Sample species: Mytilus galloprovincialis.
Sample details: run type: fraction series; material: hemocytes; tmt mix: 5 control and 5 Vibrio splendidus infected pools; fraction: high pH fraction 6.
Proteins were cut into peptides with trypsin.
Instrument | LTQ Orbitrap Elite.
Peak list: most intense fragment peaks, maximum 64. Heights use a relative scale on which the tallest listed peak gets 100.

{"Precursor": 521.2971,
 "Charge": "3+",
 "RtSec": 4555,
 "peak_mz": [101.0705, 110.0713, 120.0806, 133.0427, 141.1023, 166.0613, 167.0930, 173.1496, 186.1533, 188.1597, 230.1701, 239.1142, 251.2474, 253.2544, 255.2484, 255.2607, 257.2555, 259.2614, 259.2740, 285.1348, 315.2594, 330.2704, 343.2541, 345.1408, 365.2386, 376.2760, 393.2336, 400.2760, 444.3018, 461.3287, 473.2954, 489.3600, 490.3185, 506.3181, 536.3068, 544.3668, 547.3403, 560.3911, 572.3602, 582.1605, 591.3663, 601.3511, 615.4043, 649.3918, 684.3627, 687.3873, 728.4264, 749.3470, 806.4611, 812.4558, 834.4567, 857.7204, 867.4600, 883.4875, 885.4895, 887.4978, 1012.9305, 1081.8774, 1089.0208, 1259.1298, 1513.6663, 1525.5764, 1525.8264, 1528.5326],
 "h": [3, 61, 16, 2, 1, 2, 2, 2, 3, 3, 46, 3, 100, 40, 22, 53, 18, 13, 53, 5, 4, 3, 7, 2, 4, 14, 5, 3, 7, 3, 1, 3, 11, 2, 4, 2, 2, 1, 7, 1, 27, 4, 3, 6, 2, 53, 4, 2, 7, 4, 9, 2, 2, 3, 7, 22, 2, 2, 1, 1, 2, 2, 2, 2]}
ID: [TMT6plex]-LTQDFHTNK[TMT6plex]
Confidence: confident, 99%
Could also be: none found
Monoisotopic mass: 1560.8666 Da | Explained intensity: 40% | Bond coverage: 8 of 8 | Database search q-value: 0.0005 | Stretches of unproven order: none
Ions assigned: y1 376.2760 | y2 490.3185 | y3 591.3663 | y4 728.4264 | b1 343.2541 | b2 444.3018 | b3 572.3602 | b4 687.3873 | b5 834.4567 | y2-17 473.2954 | a1 315.2594 | a3 544.3668 | a5 806.4611 | int TQD 345.1408 | imm Q 101.0705 | imm H 110.0713 | imm F 120.0806 | intact tag 230.1701